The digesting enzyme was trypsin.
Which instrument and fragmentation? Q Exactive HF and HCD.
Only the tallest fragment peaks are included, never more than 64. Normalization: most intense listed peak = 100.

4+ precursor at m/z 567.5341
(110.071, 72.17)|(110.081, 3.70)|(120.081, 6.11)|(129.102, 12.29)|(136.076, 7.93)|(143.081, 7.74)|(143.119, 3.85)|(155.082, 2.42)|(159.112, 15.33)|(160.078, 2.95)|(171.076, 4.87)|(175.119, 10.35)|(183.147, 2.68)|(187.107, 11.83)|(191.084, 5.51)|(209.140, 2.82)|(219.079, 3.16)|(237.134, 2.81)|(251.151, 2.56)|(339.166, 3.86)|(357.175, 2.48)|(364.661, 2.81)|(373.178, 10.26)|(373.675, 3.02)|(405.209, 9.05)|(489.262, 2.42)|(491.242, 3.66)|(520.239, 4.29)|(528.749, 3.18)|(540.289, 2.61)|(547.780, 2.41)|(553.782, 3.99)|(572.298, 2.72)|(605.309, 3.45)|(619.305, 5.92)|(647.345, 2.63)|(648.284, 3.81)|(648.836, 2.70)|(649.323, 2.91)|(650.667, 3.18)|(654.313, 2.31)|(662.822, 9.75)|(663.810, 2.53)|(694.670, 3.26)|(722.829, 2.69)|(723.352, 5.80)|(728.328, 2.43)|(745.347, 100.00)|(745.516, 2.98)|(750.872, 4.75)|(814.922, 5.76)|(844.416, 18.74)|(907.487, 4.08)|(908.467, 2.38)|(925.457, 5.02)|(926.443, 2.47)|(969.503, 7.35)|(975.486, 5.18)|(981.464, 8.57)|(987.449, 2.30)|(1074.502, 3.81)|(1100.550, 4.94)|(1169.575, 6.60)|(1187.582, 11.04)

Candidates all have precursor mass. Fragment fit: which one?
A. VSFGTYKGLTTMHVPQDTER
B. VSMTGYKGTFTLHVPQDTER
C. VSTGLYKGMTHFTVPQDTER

B - VSMTGYKGTFTLHVPQDTER.

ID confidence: near certain, 99%
Peaks accounted for:
y1 175.119
y3 405.209
y4 520.239
y5 648.284
y6 745.347
y6++ 373.178
y7 844.416
y8 981.464
y8++ 491.242
y9++ 547.780
y13++ 750.872
y14++ 814.922
y17++ 975.486
y17+++ 650.667
y19+++ 723.352
b2 187.107
b9 925.457
y6-NH3 728.328
y6-NH3++ 364.661
a2 159.112
internal SM-CO 191.084
internal HV-CO 209.140
internal SM 219.079
internal HV 237.134
internal LH 251.151
immonium H 110.071
immonium F 120.081
immonium Y 136.076